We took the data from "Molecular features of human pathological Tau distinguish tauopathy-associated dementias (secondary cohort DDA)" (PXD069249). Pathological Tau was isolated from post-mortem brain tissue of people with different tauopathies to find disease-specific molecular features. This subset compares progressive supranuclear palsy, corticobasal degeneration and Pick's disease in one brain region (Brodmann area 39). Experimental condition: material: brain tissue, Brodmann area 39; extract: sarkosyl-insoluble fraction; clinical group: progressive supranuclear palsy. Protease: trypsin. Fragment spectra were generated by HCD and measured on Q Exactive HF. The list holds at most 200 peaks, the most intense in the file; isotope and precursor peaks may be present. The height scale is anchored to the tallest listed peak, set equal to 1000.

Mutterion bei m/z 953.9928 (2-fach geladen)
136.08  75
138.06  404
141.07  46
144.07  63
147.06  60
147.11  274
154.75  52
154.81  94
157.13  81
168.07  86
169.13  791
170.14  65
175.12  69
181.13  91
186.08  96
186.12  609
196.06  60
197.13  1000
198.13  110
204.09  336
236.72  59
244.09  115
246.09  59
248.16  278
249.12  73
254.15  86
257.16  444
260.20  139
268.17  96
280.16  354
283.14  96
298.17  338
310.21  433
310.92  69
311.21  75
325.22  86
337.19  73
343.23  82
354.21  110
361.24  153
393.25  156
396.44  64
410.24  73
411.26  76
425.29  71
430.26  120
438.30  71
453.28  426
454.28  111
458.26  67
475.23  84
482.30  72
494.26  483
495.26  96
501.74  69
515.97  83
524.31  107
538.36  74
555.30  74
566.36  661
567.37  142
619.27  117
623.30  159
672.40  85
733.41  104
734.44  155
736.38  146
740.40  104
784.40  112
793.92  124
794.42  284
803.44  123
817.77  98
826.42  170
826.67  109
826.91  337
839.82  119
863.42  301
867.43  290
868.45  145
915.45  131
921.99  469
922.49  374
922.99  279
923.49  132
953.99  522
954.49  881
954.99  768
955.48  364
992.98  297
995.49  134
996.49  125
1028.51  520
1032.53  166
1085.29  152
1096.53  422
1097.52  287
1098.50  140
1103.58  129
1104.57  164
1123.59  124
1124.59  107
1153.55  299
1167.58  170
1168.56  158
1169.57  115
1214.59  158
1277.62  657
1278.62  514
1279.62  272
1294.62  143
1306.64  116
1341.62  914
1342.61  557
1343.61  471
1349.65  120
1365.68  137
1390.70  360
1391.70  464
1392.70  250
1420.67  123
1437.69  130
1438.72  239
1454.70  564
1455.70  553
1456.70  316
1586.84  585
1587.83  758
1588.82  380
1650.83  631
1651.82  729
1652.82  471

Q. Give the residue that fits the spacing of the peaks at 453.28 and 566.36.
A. The spacing comes out at 113.08. That corresponds to leucine or isoleucine (L/I), residue mass 113.08.

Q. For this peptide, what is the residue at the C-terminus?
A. K, that is, lysine.

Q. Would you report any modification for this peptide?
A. Yes, it bears propionamide on C7 and oxidation on M15.

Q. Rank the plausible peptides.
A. AGKPVIC(+71.04)ATQMLESM(+15.99)IK [0.99]

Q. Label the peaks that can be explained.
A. 147.11 = y1; 257.16 = b3; 260.20 = y2; 310.21 = internal-PVI; 311.21 = internal-PVI isotope; 325.22 = internal-KPV; 337.19 = b4-NH3; 343.23 = y3-CH4SO; 354.21 = b4; 430.26 = y4-CH4SO; 438.30 = internal-KPVI; 453.28 = b5; 454.28 = b5 isotope; 494.26 = y4; 555.30 = internal-PVIC(+71.04)A; 566.36 = b6; 567.37 = b6 isotope; 623.30 = y5; 736.38 = y6; 740.40 = b7; 794.42 = b8-NH3; 867.43 = y7; 921.99 = precursor-CH4SO++; 922.49 = precursor-CH4SO++ isotope; 922.99 = precursor-CH4SO++ 2nd isotope; 923.49 = precursor-CH4SO++ 3rd isotope; 953.99 = precursor++; 954.49 = precursor++ isotope; 954.99 = precursor++ 2nd isotope; 995.49 = y8; 996.49 = y8 isotope; 1032.53 = y9-CH4SO; 1096.53 = y9; 1097.52 = y9 isotope; 1103.58 = y10-CH4SO; 1167.58 = y10; 1277.62 = y11-CH4SO; 1278.62 = y11-CH4SO isotope; 1279.62 = y11-CH4SO 2nd isotope; 1341.62 = y11; 1342.61 = y11 isotope; 1343.61 = y11 2nd isotope; 1390.70 = y12-CH4SO; 1391.70 = y12-CH4SO isotope; 1392.70 = y12-CH4SO 2nd isotope; 1437.69 = y12-NH3; 1454.70 = y12; 1455.70 = y12 isotope; 1456.70 = y12 2nd isotope; 1650.83 = y14; 1651.82 = y14 isotope; 1652.82 = y14 2nd isotope

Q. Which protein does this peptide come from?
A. Pyruvate kinase PKM (PKM, P14618), residues 320 to 336.

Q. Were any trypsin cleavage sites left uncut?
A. No missed sites.